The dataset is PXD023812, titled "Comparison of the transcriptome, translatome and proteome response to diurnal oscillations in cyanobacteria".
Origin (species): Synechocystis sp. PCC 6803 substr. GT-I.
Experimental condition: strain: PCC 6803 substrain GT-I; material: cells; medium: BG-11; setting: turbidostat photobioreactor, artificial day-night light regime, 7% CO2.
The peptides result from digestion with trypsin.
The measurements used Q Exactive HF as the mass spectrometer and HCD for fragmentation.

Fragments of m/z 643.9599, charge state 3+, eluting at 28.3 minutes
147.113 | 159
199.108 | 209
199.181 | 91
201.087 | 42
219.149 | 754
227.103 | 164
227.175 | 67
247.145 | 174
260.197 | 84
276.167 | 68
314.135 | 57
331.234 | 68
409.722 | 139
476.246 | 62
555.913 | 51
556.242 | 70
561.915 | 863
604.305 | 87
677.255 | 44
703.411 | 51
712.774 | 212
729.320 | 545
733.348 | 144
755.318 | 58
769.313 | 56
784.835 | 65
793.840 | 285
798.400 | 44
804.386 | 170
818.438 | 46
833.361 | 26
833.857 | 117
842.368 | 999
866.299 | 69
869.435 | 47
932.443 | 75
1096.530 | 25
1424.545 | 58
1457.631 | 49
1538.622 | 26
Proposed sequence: FVPESNC[Carbamidomethyl]YDDRSEALK (0.99)
Molecular formula: C82H124N22O30S | Precursor error: +0.2 ppm | Share of listed intensity explained: 77% | Bond coverage: 9 of 15 | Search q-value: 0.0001 | Protein: Bicarbonate transporter BicA (bicA, Q55415) | Residues: 525-540 | Organism: Synechocystis sp.
Peak identities: y1 = 147.113, internal PE-CO = 199.108, internal EA = 201.087, a2 = 219.149, internal PE = 227.103, b2 = 247.145, y2 = 260.197, internal PES = 314.135, y3 = 331.234, y7 2+ = 409.722, y14 3+ = 561.915, y6 = 703.411, y12 2+ = 729.320, y13-H2O 2+ = 784.835, y13 2+ = 793.840, y7 = 818.438, y14-H2O 2+ = 833.361, y14-NH3 2+ = 833.857, y14 2+ = 842.368, y9 = 1096.530, y12 = 1457.631